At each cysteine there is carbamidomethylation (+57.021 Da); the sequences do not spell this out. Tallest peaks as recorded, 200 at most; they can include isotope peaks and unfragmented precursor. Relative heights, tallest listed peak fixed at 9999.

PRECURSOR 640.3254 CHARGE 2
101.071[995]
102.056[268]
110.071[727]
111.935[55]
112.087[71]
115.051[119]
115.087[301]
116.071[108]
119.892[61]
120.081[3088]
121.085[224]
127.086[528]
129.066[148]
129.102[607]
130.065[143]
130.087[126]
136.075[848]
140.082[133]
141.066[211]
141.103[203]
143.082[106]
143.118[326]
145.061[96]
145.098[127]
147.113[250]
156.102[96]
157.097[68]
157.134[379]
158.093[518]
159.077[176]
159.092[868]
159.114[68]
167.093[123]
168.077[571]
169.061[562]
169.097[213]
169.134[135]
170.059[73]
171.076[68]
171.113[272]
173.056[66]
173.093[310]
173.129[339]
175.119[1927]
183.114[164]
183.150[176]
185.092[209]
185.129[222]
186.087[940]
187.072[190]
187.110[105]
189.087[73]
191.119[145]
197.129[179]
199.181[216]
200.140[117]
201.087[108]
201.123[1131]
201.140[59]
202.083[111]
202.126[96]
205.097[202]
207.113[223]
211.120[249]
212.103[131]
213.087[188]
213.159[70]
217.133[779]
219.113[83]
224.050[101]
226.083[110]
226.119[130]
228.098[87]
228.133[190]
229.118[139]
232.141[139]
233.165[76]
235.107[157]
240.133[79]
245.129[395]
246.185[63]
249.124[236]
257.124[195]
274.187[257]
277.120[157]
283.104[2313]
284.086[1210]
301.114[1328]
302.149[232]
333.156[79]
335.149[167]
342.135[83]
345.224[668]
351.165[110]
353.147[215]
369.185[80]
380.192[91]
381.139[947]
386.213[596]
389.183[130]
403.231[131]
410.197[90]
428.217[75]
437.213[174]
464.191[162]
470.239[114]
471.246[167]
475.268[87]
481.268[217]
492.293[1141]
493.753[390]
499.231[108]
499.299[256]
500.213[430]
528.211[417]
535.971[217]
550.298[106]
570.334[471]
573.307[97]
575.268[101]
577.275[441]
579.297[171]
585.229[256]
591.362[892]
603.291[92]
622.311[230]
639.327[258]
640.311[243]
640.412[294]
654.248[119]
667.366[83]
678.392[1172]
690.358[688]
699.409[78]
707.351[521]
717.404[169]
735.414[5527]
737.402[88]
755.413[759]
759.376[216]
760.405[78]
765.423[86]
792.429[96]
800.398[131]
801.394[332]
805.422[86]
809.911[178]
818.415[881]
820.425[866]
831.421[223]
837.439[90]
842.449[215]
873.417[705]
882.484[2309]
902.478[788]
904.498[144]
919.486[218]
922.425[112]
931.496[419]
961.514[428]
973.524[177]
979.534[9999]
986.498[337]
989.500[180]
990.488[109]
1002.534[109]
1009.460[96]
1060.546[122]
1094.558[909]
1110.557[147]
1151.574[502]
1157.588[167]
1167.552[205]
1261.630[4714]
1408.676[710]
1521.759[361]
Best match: QGDPFGSVFAVR (99%)
Chemical formula: C58H86N16O17
Error: +0.4 ppm
Bonds covered: 11 of 11
From protein: Transcriptional activator protein anr (anr, P23926)
Residues: 56-67
Taxon: Pseudomonas aeruginosa
Explained peaks: [(101.071, "a1"), (112.087, "imm(R-17)"), (120.081, "imm(F)"), (121.085, "imm(F) 13C"), (143.118, "internal-AV-28"), (145.061, "internal-GS"), (158.093, "a2"), (159.114, "internal-SV-28"), (168.077, "b2-18"), (169.061, "b2-17"), (169.097, "internal-SV-18"), (171.113, "internal-AV"), (173.056, "internal-GD"), (175.119, "y1"), (185.092, "internal-DP-28"), (186.087, "b2"), (187.110, "internal-SV"), (191.119, "internal-FA-28"), (205.097, "internal-FG"), (213.087, "internal-DP"), (217.133, "internal-PF-28"), (219.113, "internal-FA"), (245.129, "internal-PF"), (274.187, "y2"), (283.104, "b3-18"), (284.086, "b3-17"), (301.114, "b3"), (302.149, "internal-PFG"), (345.224, "y3"), (381.139, "b4-17"), (389.183, "internal-PFGS"), (475.268, "y4-17"), (481.268, "y9-18^2+"), (492.293, "y4"), (528.211, "b5-17"), (585.229, "b6-17"), (591.362, "y5"), (678.392, "y6"), (717.404, "y7-18"), (735.414, "y7"), (882.484, "y8"), (979.534, "y9"), (1094.558, "y10"), (1151.574, "y11")]

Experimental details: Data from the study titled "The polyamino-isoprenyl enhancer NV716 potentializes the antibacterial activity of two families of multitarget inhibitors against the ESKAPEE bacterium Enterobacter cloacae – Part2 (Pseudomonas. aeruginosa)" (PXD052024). The biological source of the sample is Pseudomonas aeruginosa BWHPSA046. Recorded for this sample: strain: PAO1; material: total cell lysate; extract: streptavidin enrichment of desthiobiotin-clicked proteins. The peptides come from proteins digested with trypsin. Mass spectrometer: Q Exactive Plus. Fragment m/z values are singly charged equivalents where a charge could be assigned, and as recorded otherwise.